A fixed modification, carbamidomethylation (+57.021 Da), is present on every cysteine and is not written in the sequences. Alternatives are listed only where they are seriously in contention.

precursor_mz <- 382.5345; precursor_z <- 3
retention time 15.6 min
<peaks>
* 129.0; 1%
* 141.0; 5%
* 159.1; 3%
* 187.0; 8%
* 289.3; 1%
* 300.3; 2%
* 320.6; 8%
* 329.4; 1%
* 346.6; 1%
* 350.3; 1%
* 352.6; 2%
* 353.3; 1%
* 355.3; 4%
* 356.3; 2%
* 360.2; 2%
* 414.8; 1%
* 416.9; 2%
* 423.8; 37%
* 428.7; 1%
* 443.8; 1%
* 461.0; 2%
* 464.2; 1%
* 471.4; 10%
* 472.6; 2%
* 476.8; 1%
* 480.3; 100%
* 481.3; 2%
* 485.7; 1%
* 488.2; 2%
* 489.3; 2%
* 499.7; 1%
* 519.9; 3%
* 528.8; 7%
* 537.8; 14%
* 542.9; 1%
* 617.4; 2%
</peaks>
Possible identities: {"ADLTKEQANR": "99%"}
Precursor error: -1.7 ppm
Backbone bonds with an ion: 6 of 9
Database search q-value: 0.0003
Measured neutral mass: 1144.582 Da
Matched peaks:
a2 159.1
b2 187.0
y3 360.2
y7^2 423.8
y8-H2O^2 or y4-NH3 471.4
y8^2 480.3
y4 488.2
y9-H2O^2 528.8
y9^2 537.8
y5 617.4

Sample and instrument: The digest was prepared with trypsin. Fragment m/z values are accurate only to about 0.5.